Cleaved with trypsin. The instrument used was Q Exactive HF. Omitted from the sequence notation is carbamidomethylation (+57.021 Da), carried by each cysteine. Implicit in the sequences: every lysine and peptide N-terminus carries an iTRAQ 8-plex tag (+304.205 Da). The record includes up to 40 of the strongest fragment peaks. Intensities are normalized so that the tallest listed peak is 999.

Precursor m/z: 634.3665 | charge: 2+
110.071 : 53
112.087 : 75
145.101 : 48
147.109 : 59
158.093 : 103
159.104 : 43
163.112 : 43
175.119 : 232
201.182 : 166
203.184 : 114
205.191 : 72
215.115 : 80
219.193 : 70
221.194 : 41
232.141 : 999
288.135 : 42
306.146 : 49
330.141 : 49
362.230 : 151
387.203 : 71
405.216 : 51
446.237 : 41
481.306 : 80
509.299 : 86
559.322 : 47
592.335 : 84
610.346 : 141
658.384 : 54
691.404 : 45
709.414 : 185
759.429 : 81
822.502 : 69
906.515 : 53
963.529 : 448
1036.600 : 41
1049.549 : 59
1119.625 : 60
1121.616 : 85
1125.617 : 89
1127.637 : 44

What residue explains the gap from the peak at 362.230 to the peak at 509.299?
The gap comes to 147.069. The residue that fits is phenylalanine (F), residue mass 147.068.

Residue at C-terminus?
Arginine, i.e. R.

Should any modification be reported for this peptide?
No modification to report.

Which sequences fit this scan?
{"GFTVIVDGR": "99%"}

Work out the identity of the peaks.
112.087 R-NH3 immonium; 158.093 y1-NH3+; 175.119 y1+; 215.115 y2-NH3+; 232.141 y2+; 330.141 y3-NH3+; 362.230 b1+; 446.237 y4+; 481.306 a2+; 509.299 b2+; 559.322 y5+; 592.335 b3-H2O+; 610.346 b3+; 658.384 y6+; 691.404 b4-H2O+; 709.414 b4+; 759.429 y7+; 822.502 b5+; 906.515 y8+; 1036.600 b7+

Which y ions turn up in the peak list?
y1, y2, y4, y5, y6, y7 and y8.